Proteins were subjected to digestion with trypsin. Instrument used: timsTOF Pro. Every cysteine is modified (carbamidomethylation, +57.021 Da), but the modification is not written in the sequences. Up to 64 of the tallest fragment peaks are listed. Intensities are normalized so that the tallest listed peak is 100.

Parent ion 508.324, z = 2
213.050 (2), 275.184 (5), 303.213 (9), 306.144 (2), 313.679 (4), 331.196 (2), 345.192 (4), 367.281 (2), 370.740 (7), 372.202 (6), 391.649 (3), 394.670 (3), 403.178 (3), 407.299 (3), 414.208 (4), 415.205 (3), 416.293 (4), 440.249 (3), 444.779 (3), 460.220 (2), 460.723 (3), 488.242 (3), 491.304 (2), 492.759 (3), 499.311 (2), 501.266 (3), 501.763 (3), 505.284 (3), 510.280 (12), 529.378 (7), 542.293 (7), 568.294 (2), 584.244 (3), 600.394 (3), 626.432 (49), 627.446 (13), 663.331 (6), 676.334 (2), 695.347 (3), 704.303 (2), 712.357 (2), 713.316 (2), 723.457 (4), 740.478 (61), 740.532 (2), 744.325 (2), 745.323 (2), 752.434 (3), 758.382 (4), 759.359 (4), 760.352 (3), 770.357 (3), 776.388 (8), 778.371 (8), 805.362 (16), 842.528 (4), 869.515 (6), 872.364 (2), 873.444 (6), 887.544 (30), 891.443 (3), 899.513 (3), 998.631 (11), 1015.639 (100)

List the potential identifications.
#1 KFNPILKR (99%)

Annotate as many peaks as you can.
y2 303.213, y6^2 370.740, b3-H2O 372.202, y3 416.293, precursor-H2O^2 499.311, y4 529.378, y5 626.432, y6-NH3 723.457, y6 740.478, y7 887.544, precursor 1015.639

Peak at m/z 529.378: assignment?
The ion observed at m/z 529.378 is y4. It represents the last 4 residues (ILKR), charge 1+.